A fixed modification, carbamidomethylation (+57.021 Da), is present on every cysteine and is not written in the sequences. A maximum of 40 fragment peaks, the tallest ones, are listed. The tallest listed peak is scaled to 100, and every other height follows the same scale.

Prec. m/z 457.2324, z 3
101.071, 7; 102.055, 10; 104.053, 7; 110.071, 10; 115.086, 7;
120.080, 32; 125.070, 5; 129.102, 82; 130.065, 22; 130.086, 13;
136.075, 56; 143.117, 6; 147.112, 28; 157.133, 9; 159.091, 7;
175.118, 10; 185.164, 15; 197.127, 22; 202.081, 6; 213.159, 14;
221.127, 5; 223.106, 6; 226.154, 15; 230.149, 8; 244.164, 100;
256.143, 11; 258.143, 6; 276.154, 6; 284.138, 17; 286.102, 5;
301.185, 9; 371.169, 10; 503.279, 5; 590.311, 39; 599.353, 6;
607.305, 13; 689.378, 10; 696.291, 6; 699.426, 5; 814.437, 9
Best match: TKPWSYTFDPK
Match confidence: good, 90%
Other contenders: n/a
Calculated monoisotopic mass: 1368.6714 Da
Mass error: +2.9 ppm
Explained intensity: 55%
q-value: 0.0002
Organism: Sparus aurata
What each peak is: 120.080 imm F, 129.102 y1-H2O, 130.086 y1-NH3, 136.075 imm Y, 147.112 y1, 159.091 imm W, 226.154 y2-H2O, 230.149 b2, 244.164 y2, 371.169 int(PWS), 607.305 y5

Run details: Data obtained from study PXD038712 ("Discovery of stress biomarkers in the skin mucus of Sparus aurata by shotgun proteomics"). Organism(s): Sparus aurata. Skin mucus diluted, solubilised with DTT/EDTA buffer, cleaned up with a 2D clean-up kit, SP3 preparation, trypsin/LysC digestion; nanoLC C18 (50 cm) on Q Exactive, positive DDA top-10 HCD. Sample conditions: material: skin mucus; treatment: hypoxia. The digest was prepared with trypsin. MS/MS acquired on Q Exactive.